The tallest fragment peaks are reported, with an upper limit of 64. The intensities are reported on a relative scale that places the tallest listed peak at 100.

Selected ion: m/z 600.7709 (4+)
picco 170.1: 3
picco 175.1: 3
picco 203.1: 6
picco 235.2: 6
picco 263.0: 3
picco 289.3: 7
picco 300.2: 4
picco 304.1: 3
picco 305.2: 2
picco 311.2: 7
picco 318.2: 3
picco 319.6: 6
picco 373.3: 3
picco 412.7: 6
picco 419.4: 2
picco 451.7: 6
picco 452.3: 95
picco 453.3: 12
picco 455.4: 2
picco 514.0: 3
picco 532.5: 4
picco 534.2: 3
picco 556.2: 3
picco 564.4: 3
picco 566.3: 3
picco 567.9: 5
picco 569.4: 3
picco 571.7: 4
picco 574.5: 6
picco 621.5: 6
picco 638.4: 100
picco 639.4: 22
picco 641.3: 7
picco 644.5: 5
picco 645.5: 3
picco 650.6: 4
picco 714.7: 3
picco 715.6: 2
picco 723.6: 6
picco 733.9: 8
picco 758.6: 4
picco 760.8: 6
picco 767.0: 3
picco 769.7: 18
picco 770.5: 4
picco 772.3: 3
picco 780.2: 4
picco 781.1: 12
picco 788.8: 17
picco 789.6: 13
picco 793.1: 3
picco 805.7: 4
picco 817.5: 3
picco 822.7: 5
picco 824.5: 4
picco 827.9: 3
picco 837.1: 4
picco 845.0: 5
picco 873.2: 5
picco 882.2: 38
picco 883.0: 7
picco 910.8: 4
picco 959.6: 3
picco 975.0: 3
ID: TTDPTKQC[Propionamide]SKEDGGGWWYNR [0.65]; something unlisted [0.35]
Precursor neutral mass: 2399.054 Da
Fragment ions: 289.3: y2; 452.3: y3; 638.4: y4; 824.5: y5; 203.1: b2; 318.2: b3; 644.5: b6; 772.3: b7; 788.8: b15²⁺; 882.2: b16²⁺; 300.2: b3-H2O; 453.3: y3 13C; 639.4: y4 13C; 645.5: b6 13C

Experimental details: The material is from Ovis aries. Recorded for this sample: strain: Ile-de-France; material: granulosa cells from preovulatory follicles; fraction: gel band 2. Enzymatic digestion was performed using trypsin. Measurements were performed with LTQ Orbitrap Velos as the instrument. Fragment tolerance: 0.5 m/z.